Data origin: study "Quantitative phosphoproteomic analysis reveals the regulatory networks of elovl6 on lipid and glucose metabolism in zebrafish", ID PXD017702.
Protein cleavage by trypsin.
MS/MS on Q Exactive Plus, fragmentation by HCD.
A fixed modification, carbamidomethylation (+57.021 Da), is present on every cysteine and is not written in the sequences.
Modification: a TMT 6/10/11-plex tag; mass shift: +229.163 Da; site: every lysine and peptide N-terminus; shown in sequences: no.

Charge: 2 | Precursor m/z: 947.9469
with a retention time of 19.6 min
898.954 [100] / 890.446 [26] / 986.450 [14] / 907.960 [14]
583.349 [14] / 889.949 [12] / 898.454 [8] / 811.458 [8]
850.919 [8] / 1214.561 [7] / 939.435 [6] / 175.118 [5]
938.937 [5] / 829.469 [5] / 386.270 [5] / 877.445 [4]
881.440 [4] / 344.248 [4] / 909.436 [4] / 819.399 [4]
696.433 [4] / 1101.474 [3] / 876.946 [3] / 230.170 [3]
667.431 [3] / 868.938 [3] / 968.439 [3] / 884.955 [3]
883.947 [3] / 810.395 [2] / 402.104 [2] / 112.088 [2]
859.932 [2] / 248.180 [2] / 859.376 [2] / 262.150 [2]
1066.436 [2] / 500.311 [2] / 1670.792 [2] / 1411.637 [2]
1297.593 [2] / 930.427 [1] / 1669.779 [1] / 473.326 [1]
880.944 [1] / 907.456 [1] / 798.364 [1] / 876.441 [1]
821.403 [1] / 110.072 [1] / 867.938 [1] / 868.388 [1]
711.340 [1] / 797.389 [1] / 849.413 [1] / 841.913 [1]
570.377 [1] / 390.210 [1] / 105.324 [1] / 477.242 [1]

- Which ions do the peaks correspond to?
  112.088 -> Imm-R-NH3; 175.118 -> y1+; 230.170 -> whole tag; 262.150 -> y2+; 386.270 -> b1+; 390.210 -> y3+; 477.242 -> y4+; 500.311 -> b2+; 583.349 -> b3-H3PO4+; 696.433 -> b4-H3PO4+; 711.340 -> y6+; 798.364 -> y7+; 811.458 -> b5-H3PO4+; 881.440 -> a5+; 898.954 -> p-H3PO4++; 909.436 -> b5+; 938.937 -> p-H2O++; 939.435 -> p-NH3++; 968.439 -> y9-H2O+; 986.450 -> y9+; 1101.474 -> y10+; 1214.561 -> y11+; 1297.593 -> y12-H3PO4+; 1411.637 -> y13-H3PO4+

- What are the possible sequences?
  RNT[+79.9663]IDSTSSFSQSR
Conf.: 99%
Runners-up: -

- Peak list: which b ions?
  b1, b2 and b5.

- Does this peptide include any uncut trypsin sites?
  No cut occurred after R1, so the count is 1.